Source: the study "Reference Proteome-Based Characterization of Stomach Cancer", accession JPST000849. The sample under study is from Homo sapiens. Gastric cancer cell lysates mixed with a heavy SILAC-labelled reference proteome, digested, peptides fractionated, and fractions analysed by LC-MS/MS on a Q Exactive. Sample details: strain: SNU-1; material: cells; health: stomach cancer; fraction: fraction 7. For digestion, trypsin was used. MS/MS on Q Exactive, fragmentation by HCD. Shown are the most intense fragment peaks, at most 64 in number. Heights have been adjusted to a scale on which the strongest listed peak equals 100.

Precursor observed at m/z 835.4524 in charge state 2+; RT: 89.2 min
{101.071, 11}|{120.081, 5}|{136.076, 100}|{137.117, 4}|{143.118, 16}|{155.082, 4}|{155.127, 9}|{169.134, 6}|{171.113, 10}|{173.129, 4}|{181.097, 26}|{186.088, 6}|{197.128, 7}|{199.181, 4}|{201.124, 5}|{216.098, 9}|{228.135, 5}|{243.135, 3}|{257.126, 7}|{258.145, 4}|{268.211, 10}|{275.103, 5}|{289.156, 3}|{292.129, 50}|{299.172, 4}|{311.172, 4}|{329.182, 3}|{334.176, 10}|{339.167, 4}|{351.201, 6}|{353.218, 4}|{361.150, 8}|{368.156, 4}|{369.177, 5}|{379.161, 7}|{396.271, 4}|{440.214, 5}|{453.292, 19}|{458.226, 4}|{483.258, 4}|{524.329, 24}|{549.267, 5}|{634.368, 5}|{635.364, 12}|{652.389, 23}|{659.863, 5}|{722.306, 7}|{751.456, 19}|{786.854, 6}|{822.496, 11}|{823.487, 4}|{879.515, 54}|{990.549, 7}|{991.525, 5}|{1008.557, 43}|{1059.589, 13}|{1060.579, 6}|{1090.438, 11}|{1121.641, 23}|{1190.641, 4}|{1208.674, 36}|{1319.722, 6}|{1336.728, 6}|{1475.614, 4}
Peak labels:
| m/z | ion |
|---|---|
| 155.127 | y1 +K(+8) |
| 268.211 | y2 +L |
| 396.271 | y3 +Q |
| 453.292 | y4 +G |
| 524.329 | y5 +A |
| 652.389 | y6 +Q |
| 751.456 | y7 +V |
| 822.496 | y8 +A |
| 879.515 | y9 +G |
| 1008.557 | y10 +E |
| 1121.641 | y11 +L |
| 1208.674 | y12 +S |
| 1336.728 | y13 +Q |
| 171.113 | b2 +GI |
| 334.176 | b3 +Y |
| 549.267 | b5 +QS |
| 137.117 | y1-18 |
| 635.364 | y6-17 |
| 990.549 | y10-18 |
| 991.525 | y10-17 |
| 659.863 | y13-18(2+) |
| 143.118 | a2 |
| 173.129 | int SL-28 |
| 186.088 | int GQ |
| 201.124 | int SL |
| 216.098 | int QS |
| 228.135 | int VQ |
| 243.135 | int LE |
| 257.126 | int QAG |
| 292.129 | int YQ |
| 299.172 | int AVQ |
| 311.172 | int QSL-18 |
| 329.182 | int QSL |
| 361.150 | int YQS-18 |
| 379.161 | int YQS |
| 458.226 | int QSLE |
| 101.071 | imm(Q) |
| 136.076 | imm(Y) |
Match: GIYQSLEGAVQAGQLK(+8) - almost certain, 99%
Mods: a heavy SILAC label on K16 | Chemical formula: C67[13C]6H120N18[15N]2O24 | Share of listed intensity explained: 78% | Species: Homo sapiens | Order not fixed by the main ion series: G1-I2